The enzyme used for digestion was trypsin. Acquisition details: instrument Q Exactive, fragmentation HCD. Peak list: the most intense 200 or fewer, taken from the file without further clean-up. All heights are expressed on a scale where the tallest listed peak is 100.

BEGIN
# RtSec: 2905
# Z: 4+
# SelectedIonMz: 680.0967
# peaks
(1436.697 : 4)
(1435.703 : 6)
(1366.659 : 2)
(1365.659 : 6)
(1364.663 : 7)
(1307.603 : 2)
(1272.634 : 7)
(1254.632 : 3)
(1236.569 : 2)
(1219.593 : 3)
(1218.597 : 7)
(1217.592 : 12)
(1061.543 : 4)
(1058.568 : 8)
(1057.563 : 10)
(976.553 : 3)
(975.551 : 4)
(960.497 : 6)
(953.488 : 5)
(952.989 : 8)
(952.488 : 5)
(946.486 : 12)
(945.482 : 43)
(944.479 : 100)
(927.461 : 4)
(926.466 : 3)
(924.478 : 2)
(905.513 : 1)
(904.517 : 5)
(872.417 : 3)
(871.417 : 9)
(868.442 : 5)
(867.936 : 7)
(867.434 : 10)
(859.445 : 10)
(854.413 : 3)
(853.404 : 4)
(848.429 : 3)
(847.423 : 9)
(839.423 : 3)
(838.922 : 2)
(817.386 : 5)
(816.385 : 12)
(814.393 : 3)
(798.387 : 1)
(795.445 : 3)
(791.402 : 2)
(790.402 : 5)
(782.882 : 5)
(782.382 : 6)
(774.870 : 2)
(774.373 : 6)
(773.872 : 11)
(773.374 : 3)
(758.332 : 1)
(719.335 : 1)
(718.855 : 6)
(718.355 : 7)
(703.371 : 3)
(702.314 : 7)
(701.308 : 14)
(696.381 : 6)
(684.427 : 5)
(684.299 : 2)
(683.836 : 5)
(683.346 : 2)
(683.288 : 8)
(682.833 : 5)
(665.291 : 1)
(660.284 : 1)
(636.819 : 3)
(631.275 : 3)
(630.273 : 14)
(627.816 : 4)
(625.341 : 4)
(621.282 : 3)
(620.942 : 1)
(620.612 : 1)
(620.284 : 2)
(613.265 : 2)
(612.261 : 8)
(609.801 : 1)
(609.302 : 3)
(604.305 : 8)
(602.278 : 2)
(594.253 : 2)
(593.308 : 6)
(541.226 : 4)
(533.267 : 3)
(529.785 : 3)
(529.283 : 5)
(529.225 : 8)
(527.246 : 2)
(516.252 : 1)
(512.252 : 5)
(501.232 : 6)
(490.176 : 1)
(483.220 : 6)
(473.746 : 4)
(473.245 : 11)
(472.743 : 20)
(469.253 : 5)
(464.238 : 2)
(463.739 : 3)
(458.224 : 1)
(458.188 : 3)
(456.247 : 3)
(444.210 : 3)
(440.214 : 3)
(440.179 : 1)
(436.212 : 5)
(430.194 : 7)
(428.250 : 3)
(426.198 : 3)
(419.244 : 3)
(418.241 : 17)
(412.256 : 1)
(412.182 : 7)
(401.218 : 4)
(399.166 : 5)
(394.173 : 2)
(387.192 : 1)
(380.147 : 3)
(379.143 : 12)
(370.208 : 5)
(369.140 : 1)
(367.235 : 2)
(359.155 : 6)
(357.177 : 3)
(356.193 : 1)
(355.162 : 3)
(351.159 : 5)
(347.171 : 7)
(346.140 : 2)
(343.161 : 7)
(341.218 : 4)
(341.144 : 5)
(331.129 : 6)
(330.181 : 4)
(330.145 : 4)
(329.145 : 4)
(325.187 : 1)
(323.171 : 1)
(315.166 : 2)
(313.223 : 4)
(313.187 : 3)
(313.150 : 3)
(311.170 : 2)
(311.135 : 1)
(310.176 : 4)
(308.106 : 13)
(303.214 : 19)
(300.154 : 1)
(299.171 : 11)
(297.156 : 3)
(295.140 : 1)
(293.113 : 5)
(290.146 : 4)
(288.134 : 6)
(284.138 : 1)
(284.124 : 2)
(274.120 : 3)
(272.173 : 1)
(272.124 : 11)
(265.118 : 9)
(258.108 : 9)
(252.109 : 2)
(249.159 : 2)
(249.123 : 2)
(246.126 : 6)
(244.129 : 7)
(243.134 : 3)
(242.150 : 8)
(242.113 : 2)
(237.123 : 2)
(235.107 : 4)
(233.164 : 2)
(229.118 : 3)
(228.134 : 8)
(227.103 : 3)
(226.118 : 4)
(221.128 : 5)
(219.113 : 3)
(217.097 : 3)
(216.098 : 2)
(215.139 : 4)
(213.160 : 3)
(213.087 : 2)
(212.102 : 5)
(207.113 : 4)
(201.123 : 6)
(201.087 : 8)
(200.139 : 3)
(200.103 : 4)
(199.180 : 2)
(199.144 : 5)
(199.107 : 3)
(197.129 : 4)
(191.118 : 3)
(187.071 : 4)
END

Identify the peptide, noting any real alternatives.
TAADAAEAIGIGLQAFC(+57.02)IPGSVADDRK - 0.99

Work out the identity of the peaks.
944.479 -> y9, 945.482 -> y9 iso1, 472.743 -> y9 2+, 303.214 -> y2, 418.241 -> y3, 630.273 -> b7, 701.308 -> b8, 308.106 -> internal FC(+57.02), 379.143 -> internal AFC(+57.02), 946.486 -> y9 iso2, 1217.592 -> y11, 272.124 -> internal AAE, 299.171 -> internal GLQ, 773.872 -> y14-NH3 2+, 473.245 -> y9 2+ iso1, 867.434 -> y16 2+, 1057.563 -> y10, 847.423 -> y8, 871.417 -> b10, 258.108 -> internal AAD, 228.134 -> internal GIG, 201.087 -> internal AE, 952.989 -> y18 2+ iso1, 612.261 -> b7-H2O, 604.305 -> y5, 242.150 -> internal LQ, 1058.568 -> y10 iso1, 1218.597 -> y11 iso1, 718.355 -> y13 2+, 867.936 -> y16 2+ iso1, 343.161 -> internal AAEA, 244.129 -> b3, 347.171 -> internal QAF, 430.194 -> b5, 412.182 -> b5-H2O, 1364.663 -> y12, 702.314 -> b8 iso1, 718.855 -> y13 2+ iso1, 246.126 -> internal C(+57.02)I-CO, 1435.703 -> y13, 483.220 -> b6-H2O, 1365.659 -> y12 iso1, 359.155 -> b4, 782.382 -> y14 2+, 774.373 -> y14-NH3 2+ iso1, 501.232 -> b6, 682.833 -> y12 2+, 868.442 -> y16 2+ iso2, 952.488 -> y18 2+, 341.144 -> b4-H2O, 790.402 -> y7, 953.488 -> y18 2+ iso2, 370.208 -> internal GLQA, 529.283 -> y10 2+, 782.882 -> y14 2+ iso1, 1436.697 -> y13 iso1, 853.404 -> b10-H2O, 401.218 -> y3-NH3, 226.118 -> b3-H2O, 329.145 -> internal AADA, 200.103 -> internal QA, 473.746 -> y9 2+ iso2, 927.461 -> y9-NH3, 341.218 -> internal IGIG, 187.071 -> internal AD, 191.118 -> internal AF-CO, 926.466 -> y9-H2O, 419.244 -> y3 iso1, 848.429 -> y8 iso1, 313.187 -> internal LQA, 529.785 -> y10 2+ iso1, 773.374 -> y7-NH3, 1219.593 -> y11 iso2, 631.275 -> b7 iso1, 533.267 -> y4, 703.371 -> y6, 814.393 -> b9, 854.413 -> b10-H2O iso1, 609.302 -> y11 2+, 380.147 -> internal AFC(+57.02) iso1, 463.739 -> y9-H2O 2+, 872.417 -> b10 iso1, 274.120 -> internal C(+57.02)I, 219.113 -> internal AF, 242.113 -> internal PGS, 315.166 -> internal GSVA, 527.246 -> internal PGSVAD, 602.278 -> a7, 1366.659 -> y12 iso2, 464.238 -> y9-H2O 2+ iso1, 613.265 -> b7-H2O iso1, 774.870 -> y14-NH3 2+ iso2, 838.922 -> y15 2+, 791.402 -> y7 iso1, 609.801 -> y11 2+ iso1, 412.256 -> internal IGLQ, 387.192 -> y7-NH3 2+

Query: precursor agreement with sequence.
Calculated m/z 680.0945 implies an error of +3.2 ppm.

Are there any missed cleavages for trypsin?
The enzyme failed to cut after R26, giving a count of 1.

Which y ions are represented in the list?
y2, y3, y4, y5, y6, y7, y8, y9, y10, y11, y12, y13, y14, y15, y16 and y18.

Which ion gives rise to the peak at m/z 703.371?
Ion: y6. m/z: 703.371. Corresponds to the last 6 residues (VADDRK), charge 1+.